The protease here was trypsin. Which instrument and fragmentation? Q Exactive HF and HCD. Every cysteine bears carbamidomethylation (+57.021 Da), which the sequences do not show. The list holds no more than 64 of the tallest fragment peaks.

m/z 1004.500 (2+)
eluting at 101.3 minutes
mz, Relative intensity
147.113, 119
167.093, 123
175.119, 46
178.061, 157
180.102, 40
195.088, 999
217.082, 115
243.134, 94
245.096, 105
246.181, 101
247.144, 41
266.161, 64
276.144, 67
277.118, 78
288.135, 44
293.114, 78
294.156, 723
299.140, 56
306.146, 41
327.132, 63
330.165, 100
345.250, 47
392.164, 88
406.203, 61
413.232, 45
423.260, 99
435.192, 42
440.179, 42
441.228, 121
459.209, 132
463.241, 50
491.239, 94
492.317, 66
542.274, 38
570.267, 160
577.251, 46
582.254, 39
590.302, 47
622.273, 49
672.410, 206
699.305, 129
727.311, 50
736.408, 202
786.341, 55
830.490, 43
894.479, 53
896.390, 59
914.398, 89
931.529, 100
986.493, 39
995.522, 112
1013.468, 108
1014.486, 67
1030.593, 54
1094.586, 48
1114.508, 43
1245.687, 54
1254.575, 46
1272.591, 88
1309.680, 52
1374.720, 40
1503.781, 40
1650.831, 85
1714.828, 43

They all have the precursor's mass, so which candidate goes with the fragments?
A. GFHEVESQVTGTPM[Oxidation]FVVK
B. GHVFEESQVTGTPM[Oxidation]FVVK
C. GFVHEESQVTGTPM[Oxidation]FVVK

Answer: B

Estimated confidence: high, 99%
Peaks accounted for:
- 147.113: y1
- 246.181: y2
- 345.250: y3
- 492.317: y4
- 736.408: y6
- 894.479: y8
- 995.522: y9
- 1094.586: y10
- 1309.680: y12
- 1714.828: y15
- 195.088: b2
- 294.156: b3
- 441.228: b4
- 570.267: b5
- 699.305: b6
- 786.341: b7
- 914.398: b8
- 1013.468: b9
- 1114.508: b10
- 1272.591: b12
- 672.410: y6-CH4SO
- 931.529: y9-CH4SO
- 1030.593: y10-CH4SO
- 1245.687: y12-CH4SO
- 1374.720: y13-CH4SO
- 1650.831: y15-CH4SO
- 276.144: b3-H2O
- 896.390: b8-H2O
- 1254.575: b12-H2O
- 167.093: a2
- 266.161: a3
- 413.232: a4
- 542.274: a5
- 217.082: internal ES
- 245.096: internal PM[Oxidation]
- 247.144: internal VF
- 277.118: internal FE
- 392.164: internal PM[Oxidation]F
- 590.302: internal PM[Oxidation]FVV